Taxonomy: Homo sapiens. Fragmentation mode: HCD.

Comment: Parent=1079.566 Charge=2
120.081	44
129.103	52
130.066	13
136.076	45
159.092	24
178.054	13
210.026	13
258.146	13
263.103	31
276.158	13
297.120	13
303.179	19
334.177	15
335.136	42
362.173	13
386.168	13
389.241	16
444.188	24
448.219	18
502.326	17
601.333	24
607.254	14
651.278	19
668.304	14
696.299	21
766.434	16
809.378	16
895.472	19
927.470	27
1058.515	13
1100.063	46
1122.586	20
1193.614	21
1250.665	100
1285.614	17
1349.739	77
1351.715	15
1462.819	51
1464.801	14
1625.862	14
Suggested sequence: FDVNGYIVGANIETYLLEK, probability 0.99
Mods: none; Elemental formula: C100H152N22O31; Calculated monoisotopic mass: 2157.0994 Da; Share of listed intensity explained: 68%; Protein's organism: Homo sapiens; Order not fixed by the main ion series: F1-D2, N4-G5, G9-A10, N11-I12, T14-Y15, E18-K19
Ions assigned:
120.081	44 "F immonium"
129.103	52 "y1-H2O"
130.066	13 "none"
136.076	45 "Y immonium"
159.092	24 "none"
178.054	13 "none"
210.026	13 "none"
258.146	13 "y2-H2O"
263.103	31 "b2"
276.158	13 "y2"
297.120	13 "none"
303.179	19 "none"
334.177	15 "a3"
335.136	42 "internal-NGY"
362.173	13 "b3"
386.168	13 "internal-DVNG"
389.241	16 "y3"
444.188	24 "none"
448.219	18 "internal-NGYI"
502.326	17 "y4"
601.333	24 "none"
607.254	14 "none"
651.278	19 "none"
668.304	14 "a6"
696.299	21 "b6"
766.434	16 "y6"
809.378	16 "b7"
895.472	19 "y7"
927.470	27 "none"
1058.515	13 "none"
1100.063	46 "none"
1122.586	20 "y9"
1193.614	21 "none"
1250.665	100 "y11"
1285.614	17 "none"
1349.739	77 "y12"
1351.715	15 "none"
1462.819	51 "y13"
1464.801	14 "none"
1625.862	14 "y14"